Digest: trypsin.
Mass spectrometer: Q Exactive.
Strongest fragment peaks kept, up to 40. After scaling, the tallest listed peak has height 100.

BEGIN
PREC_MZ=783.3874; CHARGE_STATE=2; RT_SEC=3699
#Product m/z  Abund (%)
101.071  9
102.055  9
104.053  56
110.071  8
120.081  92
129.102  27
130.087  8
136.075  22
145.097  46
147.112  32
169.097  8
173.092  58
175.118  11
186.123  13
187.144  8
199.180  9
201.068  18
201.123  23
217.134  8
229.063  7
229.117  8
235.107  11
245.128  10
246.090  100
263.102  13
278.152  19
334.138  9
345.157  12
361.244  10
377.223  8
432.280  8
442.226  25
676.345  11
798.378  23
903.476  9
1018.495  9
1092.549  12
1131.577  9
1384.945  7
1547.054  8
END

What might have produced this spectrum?
- TAFDIDNIDEATLK (99%)

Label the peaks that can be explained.
* 147.112 = y(1)
* 361.244 = y(3)
* 432.280 = y(4)
* 676.345 = y(6)
* 903.476 = y(8)
* 1018.495 = y(9)
* 1131.577 = y(10)
* 173.092 = b(2)
* 129.102 = y(1)-H2O
* 130.087 = y(1)-NH3
* 145.097 = a(2)
* 334.138 = int AFD
* 102.055 = E immonium
* 120.081 = F immonium

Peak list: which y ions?
y1, y3, y4, y6, y8, y9 and y10.

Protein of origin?
ABC transmembrane type-1 domain-containing protein (HMPREF9195_01700, A0AA87NKM7, Treponema medium), residues 4 to 17.

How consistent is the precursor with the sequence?
Calc. m/z 783.3883, error -1.2 ppm.

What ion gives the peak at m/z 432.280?
m/z 432.280 is labelled y(4), which refers to the last 4 residues (ATLK), charge 1+.